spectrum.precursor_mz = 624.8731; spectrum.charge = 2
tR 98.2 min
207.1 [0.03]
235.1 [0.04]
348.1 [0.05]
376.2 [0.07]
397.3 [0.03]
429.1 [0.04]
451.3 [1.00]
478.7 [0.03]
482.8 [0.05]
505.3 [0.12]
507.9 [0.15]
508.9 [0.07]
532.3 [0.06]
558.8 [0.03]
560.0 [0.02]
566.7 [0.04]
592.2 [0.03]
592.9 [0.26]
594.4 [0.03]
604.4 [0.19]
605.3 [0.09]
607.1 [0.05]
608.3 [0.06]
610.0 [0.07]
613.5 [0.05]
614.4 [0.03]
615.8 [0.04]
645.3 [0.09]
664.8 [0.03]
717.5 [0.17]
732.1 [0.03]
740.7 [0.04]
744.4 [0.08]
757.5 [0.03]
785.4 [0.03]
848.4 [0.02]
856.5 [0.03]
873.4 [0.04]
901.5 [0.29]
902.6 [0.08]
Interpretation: SFIPSLVEK[+229.1629] (99%)
PTMs: a TMT 6/10/11-plex tag on K9
Monoisotopic mass: 1247.7328 Da
Intensity explained: 70%
Bonds covered: 6 of 8
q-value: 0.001
From protein: Ribosome biogenesis protein BOP1 (BOP1, Q14137)
Protein's organism: Homo sapiens
Measured neutral mass: 1247.732 Da
Order not shown by the fragments: S1-F2, P4-S5
Peak annotations:
207.1: a_2
235.1: b_2
348.1: b_3
376.2: y_1
451.3: y_6^2
505.3: y_2
507.9: y_7^2
532.3: b_5
604.4: y_3
605.3: y_3 isotope
615.8: precursor-H2O^2
645.3: b_6
717.5: y_4
744.4: b_7
873.4: b_8
901.5: y_6
902.6: y_6 isotope

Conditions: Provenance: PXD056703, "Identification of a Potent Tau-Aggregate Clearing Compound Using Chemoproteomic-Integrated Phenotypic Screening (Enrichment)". The sample was taken from Homo sapiens. Sample conditions: strain: SH-SY5Y; material: cell lysate; extract: streptavidin enrichment of probe-labelled proteins. The digestion used trypsin. Instrument: Orbitrap Fusion Lumos; fragmentation: CID. Expect fragment mass errors of up to 0.5 m/z.